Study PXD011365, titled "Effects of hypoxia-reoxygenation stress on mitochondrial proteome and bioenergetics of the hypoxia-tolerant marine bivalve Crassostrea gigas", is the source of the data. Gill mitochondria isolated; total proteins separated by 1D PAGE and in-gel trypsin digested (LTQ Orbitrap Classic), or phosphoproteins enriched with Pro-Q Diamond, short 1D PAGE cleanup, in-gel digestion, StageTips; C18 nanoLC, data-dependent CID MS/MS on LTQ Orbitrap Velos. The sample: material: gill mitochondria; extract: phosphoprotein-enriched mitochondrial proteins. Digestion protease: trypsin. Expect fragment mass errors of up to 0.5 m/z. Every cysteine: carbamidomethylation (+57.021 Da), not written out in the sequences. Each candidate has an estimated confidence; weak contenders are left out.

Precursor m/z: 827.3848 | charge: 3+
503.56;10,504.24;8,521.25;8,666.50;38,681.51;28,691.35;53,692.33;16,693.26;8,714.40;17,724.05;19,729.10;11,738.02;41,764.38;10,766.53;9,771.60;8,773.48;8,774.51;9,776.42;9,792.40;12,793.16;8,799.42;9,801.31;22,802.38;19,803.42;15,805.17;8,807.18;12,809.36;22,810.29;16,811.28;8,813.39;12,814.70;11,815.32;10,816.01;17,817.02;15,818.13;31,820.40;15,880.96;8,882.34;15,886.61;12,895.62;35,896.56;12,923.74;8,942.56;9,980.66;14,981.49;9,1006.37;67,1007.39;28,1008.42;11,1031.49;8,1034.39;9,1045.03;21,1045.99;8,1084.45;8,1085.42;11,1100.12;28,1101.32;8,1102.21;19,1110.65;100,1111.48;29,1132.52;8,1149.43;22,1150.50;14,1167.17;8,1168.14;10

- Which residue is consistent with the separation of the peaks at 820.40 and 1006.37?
  Delta = 185.97; match: tryptophan (W) (residue mass 186.08).

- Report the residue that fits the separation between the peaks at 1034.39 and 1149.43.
  A gap of 115.04 fits aspartate (D), residue mass 115.03.

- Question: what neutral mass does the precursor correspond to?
  With 1.00728 as the proton mass, (m/z − 1.00728) × 3 = 2479.133 Da.

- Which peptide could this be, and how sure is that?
  FIGTDKWGEDPDIWEGLENMK
Confidence in the match: 99%

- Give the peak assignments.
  [(1110.65, "y19^2+"), (1006.37, "y8"), (691.35, "y6"), (738.02, "b13^2+"), (666.50, "y11^2+"), (895.62, "b15^2+"), (681.51, "b12^2+"), (1007.39, "y8 M+1"), (1149.43, "b10"), (1045.03, "b18^2+"), (724.05, "y12^2+"), (692.33, "y6 M+1"), (820.40, "y7"), (980.66, "b17^2+"), (1150.50, "b10 M+1"), (1034.39, "b9"), (1167.17, "y20^2+"), (521.25, "y4"), (1031.49, "y17^2+"), (1132.52, "b10-NH3"), (923.74, "b16^2+")]

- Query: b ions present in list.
  b9, b10, b12, b13, b15, b16, b17 and b18.

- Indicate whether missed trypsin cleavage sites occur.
  Cleavage was missed after K6, for a total of 1.

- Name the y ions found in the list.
  y4, y6, y7, y8, y11, y12, y17, y19 and y20.